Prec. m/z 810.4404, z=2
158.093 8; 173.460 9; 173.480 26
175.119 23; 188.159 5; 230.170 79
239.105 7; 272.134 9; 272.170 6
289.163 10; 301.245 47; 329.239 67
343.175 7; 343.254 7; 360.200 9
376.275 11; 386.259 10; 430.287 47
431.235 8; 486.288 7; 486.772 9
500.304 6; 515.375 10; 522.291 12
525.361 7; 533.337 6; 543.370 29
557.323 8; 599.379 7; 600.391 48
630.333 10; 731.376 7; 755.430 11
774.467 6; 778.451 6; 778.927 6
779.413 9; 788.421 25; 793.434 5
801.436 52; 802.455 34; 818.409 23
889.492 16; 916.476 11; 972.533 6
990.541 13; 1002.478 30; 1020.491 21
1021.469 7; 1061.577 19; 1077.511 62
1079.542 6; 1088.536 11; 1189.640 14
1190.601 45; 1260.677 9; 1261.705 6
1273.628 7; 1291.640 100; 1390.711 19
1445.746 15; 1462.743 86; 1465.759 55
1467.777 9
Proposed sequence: [TMT6plex]-VTLGW[Oxidation]STAQAAGGR
Probability: 90%
PTMs: a TMT 6/10/11-plex tag on the N-terminus and oxidation on W5
Elemental formula: C67[13C]4H115N20[15N]O22
Error: +2.0 ppm
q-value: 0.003
Peak assignments: {"y1": 175.119, "y3": 289.163, "y4": 360.200, "y5": 431.235, "y7": 630.333, "y8": 731.376, "y9": 818.409, "y10": 1020.491, "y11": 1077.511, "y12": 1190.601, "y13": 1291.640, "b1": 329.239, "b2": 430.287, "b3": 543.370, "b4": 600.391, "b5": 802.455, "b6": 889.492, "b7": 990.541, "b8": 1061.577, "b9": 1189.640, "b10": 1260.677, "b13": 1445.746, "y1-17": 158.093, "y3-17": 272.134, "y4-17": 343.175, "y10-18": 1002.478, "y13-18": 1273.628, "b3-18": 525.361, "b7-18": 972.533, "a1": 301.245, "a3": 515.375, "a5": 774.467, "precursor-18(2+)": 801.436, "whole tag": 230.170}

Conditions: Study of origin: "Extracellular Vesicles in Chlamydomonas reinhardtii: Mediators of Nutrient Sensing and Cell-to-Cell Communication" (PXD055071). Sample organism: Chlamydomonas reinhardtii. Experimental condition: material: extracellular vesicles from culture medium. Digest: trypsin. Instrument: Orbitrap Fusion; fragmentation: HCD.